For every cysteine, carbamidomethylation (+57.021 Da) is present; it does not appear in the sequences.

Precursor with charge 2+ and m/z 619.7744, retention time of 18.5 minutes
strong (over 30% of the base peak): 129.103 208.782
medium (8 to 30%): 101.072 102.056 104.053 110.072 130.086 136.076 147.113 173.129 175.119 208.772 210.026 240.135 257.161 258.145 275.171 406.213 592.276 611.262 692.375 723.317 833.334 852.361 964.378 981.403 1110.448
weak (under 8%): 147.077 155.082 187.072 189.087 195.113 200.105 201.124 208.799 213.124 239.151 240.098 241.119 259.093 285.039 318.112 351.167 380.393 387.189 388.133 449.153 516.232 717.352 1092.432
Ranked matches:
1. KEEEMGEMQK	99%
PTMs: none; Calculated mass: 1237.5319 Da; Mass error: +1.9 ppm; Share of listed intensity explained: 61%; Cleavages seen: 8 of 9; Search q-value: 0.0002; Stretches of unproven order: G6-E7
Labelled peaks:
mz,ion
101.072,Q immonium
102.056,E immonium
104.053,M immonium
129.103,y1-H2O
130.086,y1-NH3
147.113,y1
240.135,b2-H2O
241.119,b2-NH3
257.161,y2-H2O
258.145,b2
275.171,y2
318.112,EMG internal
387.189,b3
388.133,EEE internal
406.213,y3
449.153,MGEM internal
516.232,b4
592.276,y5
611.262,p-NH3^2+
723.317,y6
833.334,b7
852.361,y7
964.378,b8
981.403,y8
1092.432,b9
1110.448,y9

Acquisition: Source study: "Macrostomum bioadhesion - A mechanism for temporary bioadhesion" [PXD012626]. The sample analysed here came from Macrostomum lignano. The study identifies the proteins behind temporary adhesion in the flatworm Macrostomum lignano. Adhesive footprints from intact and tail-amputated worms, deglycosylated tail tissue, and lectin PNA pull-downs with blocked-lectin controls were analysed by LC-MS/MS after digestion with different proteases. Sample conditions: strain: DV1; material: tail tissue; extract: deglycosylated. Proteolytic enzyme: trypsin. Run on Q Exactive, fragmented with HCD.